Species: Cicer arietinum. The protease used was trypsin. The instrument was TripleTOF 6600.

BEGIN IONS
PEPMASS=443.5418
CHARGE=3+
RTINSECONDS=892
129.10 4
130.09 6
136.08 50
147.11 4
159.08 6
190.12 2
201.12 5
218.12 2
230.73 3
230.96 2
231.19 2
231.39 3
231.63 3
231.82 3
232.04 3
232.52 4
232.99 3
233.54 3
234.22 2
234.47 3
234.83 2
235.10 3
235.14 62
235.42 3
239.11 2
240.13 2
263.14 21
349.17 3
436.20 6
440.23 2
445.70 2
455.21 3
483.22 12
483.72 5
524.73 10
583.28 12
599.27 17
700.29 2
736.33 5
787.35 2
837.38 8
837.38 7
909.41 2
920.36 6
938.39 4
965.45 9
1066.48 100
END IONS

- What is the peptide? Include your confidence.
  YVTGATHYSSDK [very high, 99%]

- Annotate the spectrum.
  129.10 (y1-H2O) | 130.09 (y1-NH3) | 136.08 (Y immonium) | 147.11 (y1) | 201.12 (int VT) | 235.14 (a2) | 239.11 (int TH) | 263.14 (b2) | 349.17 (y3) | 436.20 (y4) | 445.70 (y8-H2O^2) | 483.22 (y9^2) | 524.73 (y10-H2O^2) | 583.28 (y11^2) | 599.27 (y5) | 736.33 (y6) | 837.38 (y7) | 965.45 (y9) | 1066.48 (y10)

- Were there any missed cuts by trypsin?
  Zero missed sites.

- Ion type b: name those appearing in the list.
  b2.